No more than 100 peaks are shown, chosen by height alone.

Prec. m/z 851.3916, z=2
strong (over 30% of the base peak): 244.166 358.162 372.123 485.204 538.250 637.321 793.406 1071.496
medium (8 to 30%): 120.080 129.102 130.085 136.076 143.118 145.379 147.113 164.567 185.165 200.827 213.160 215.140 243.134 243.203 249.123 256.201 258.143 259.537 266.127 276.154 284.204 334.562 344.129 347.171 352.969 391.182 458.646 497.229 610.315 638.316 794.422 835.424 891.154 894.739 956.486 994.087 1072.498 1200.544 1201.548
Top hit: C[Carbamidomethyl]EVLEDYGVVFDEK, almost certain
Elemental formula: C75H112N16O27S
Monoisotopic mass: 1700.7604 Da
Precursor mass error: +4.9 ppm
Matched intensity: 52%
Bond coverage: 8 of 13
Protein: Adenosine deaminase (HP_0267, O25046)
Residues: 17-30
Observed mass: 1700.769 Da
Residues the ladder does not order: C1-L4, D6-Y7, G8-V9
Explained peaks: immonium F (120.080); y1-H2O (129.102); y1-NH3 (130.085); immonium Y (136.076); y1 (147.113); VL-CO internal (185.165); VL internal (213.160); LE-CO internal (215.140); LE internal (243.134); y2-H2O (258.143); y2 (276.154); LED internal (358.162); y3 (391.182); y4 (538.250); y5 (637.321); y7 (793.406); y9 (1071.496); y9 iso1 (1072.498); y10 (1200.544); y10 iso1 (1201.548)

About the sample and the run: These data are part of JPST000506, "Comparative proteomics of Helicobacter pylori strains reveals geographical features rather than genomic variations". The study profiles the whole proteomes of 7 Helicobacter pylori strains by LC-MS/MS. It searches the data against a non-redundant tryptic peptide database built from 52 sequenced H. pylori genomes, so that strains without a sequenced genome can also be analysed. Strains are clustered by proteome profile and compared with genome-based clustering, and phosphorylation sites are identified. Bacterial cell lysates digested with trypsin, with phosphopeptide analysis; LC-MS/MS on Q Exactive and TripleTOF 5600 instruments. Sample conditions: organism: Helicobacter pylori. Digestion enzyme: trypsin.